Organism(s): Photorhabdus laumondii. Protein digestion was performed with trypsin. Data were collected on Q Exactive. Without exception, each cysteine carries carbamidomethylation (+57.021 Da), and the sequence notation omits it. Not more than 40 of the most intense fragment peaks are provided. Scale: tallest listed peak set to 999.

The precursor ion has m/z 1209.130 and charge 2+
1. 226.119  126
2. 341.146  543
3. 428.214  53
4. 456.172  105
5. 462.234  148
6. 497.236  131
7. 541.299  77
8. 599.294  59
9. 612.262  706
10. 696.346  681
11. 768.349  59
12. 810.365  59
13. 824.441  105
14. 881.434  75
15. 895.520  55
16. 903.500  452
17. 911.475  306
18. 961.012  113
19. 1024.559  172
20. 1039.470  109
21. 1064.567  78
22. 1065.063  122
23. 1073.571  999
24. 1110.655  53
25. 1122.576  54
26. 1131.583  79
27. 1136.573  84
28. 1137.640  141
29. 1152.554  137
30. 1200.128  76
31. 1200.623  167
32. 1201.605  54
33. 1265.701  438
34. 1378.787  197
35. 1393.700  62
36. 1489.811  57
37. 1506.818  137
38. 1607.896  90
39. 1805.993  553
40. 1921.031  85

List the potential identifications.
VGDPQDPTTQIGALISKPHWEK, very strong

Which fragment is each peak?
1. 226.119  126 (PQ internal)
2. 341.146  543 (DPQ internal)
3. 428.214  53 (PTTQ internal)
4. 456.172  105 (DPQD internal)
5. 462.234  148 (y3)
6. 497.236  131 (b5)
7. 541.299  77 (PTTQI internal)
8. 599.294  59 (y4)
9. 612.262  706 (b6)
10. 696.346  681 (y5)
11. 768.349  59 (?)
12. 810.365  59 (b8)
13. 824.441  105 (y6)
14. 881.434  75 (?)
15. 895.520  55 (?)
16. 903.500  452 (y16^2)
17. 911.475  306 (y7)
18. 961.012  113 (y17^2)
19. 1024.559  172 (y8)
20. 1039.470  109 (b10)
21. 1064.567  78 (y19-H2O^2)
22. 1065.063  122 (y19-NH3^2)
23. 1073.571  999 (y19^2)
24. 1110.655  53 (?)
25. 1122.576  54 (y20-NH3^2)
26. 1131.583  79 (?)
27. 1136.573  84 (?)
28. 1137.640  141 (y9)
29. 1152.554  137 (b11)
30. 1200.128  76 (prec-H2O^2)
31. 1200.623  167 (prec-NH3^2)
32. 1201.605  54 (?)
33. 1265.701  438 (y11)
34. 1378.787  197 (y12)
35. 1393.700  62 (b14)
36. 1489.811  57 (?)
37. 1506.818  137 (?)
38. 1607.896  90 (y14)
39. 1805.993  553 (y16)
40. 1921.031  85 (y17)

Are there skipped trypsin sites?
Zero missed sites.

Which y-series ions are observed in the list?
y3, y4, y5, y6, y7, y8, y9, y11, y12, y14, y16, y17 and y19.

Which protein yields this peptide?
5-carboxymethyl-2-hydroxymuconate semialdehyde dehydrogenase (hpaE, A0A6L9JJ76), residues 307 to 328.

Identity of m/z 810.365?
Peak at m/z 810.365, assigned b8: the first 8 residues (VGDPQDPT), charge 1+.